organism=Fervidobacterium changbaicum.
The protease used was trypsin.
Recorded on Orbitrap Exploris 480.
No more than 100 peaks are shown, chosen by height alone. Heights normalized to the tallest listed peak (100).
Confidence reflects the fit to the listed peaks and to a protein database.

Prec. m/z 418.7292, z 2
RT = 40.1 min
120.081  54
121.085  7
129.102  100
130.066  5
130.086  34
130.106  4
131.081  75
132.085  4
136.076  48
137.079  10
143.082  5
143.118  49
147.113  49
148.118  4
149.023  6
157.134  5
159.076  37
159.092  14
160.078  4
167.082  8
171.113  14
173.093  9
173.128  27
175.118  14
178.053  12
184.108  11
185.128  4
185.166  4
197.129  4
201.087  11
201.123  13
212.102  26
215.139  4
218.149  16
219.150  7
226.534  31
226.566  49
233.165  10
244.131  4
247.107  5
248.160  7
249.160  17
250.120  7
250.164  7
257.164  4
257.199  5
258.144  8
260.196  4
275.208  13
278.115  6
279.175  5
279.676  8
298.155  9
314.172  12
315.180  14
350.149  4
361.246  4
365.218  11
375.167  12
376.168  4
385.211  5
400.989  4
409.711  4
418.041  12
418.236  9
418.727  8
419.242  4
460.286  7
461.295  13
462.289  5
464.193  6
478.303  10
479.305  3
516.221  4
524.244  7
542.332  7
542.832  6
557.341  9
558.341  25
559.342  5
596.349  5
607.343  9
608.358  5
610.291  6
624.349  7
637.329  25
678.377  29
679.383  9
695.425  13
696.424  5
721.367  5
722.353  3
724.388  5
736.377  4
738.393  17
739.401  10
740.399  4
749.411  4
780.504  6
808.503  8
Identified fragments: 147.113 [y1]; 218.149 [y2]; 365.218 [y3]; 478.303 [y4]; 607.343 [y5]; 678.377 [y6]; 159.076 [b2]; 129.102 [y1-H2O]; 130.086 [y1-NH3]; 201.123 [y2-NH3]; 212.102 [b3-H2O]; 131.081 [a2]; 418.727 [prec²⁺]; 314.172 [internal-AEL]; 385.211 [internal-AAEL]; 120.081 [F immonium]; 121.085 [F immonium M+1]; 130.106 [y1-H2O M+1]; 132.085 [a2 M+1]; 148.118 [y1 M+1]; 160.078 [b2 M+1]; 479.305 [y4 M+1]; 679.383 [y6 M+1]
Assignment: SAAELFAK
Probability: 99%
Formula: C38H61N9O12
Theoretical neutral mass: 835.4440 Da
Mass error: -0.1 ppm
Matched intensity: 41%
Bond coverage: 6 of 7
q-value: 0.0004
Source protein: Beta-ketoacyl-ACP reductase (CBS1_09235, A0ABX5QUN8)
Position in protein: 20-27
Species: Fervidobacterium changbaicum
Neutral mass: 835.444 Da
Order not fixed by the main ion series: S1-A2